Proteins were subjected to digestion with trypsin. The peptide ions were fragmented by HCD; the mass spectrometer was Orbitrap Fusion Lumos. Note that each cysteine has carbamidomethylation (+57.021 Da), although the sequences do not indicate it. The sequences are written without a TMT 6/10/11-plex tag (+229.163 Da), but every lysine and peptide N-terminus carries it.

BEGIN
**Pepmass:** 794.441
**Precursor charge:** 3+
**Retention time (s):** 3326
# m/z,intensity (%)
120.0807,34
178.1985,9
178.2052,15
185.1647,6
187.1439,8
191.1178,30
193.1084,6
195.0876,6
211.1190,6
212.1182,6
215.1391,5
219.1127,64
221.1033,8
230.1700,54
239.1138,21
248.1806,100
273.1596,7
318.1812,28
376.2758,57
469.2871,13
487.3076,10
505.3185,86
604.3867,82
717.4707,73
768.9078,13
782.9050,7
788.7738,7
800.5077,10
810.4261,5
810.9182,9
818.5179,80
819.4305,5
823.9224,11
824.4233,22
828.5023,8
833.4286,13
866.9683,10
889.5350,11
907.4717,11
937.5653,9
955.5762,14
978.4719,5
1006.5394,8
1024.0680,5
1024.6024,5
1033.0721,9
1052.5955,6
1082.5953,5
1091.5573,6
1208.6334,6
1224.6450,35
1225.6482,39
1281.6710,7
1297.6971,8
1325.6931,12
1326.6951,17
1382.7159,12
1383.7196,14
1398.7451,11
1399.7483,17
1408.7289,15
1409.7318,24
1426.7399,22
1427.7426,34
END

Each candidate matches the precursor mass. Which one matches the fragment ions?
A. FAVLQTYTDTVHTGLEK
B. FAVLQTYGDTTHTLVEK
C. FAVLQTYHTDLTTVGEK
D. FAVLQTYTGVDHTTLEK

Answer: B, FAVLQTYGDTTHTLVEK. The b and y ions that match come to 4 for A, 11 for B, 5 for C and 4 for D.

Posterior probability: 99%
Peaks accounted for:
505.3185 → y2
604.3867 → y3
818.5179 → y5
717.4707 → y4
376.2758 → y1
230.1700 → intact tag
1225.6482 → b9 13C
1224.6450 → b9
120.0807 → immonium F
1427.7426 → b11 13C
1409.7318 → b11-H2O 13C
1426.7399 → b11
824.4233 → b13-H2O^2 13C
239.1138 → int. TH
1326.6951 → b10 13C
1399.7483 → a11 13C
1408.7289 → b11-H2O
955.5762 → y6
469.2871 → y6-H2O^2
1325.6931 → b10
1398.7451 → a11
823.9224 → b13-H2O^2
889.5350 → b6
487.3076 → y2-H2O
800.5077 → y5-H2O
937.5653 → y6-H2O
221.1033 → int. TH-H2O
1297.6971 → a10
187.1439 → int. TL-CO
788.7738 → prec-NH3^3
1052.5955 → b7
211.1190 → int. TH-CO
215.1391 → int. TL
1024.6024 → a7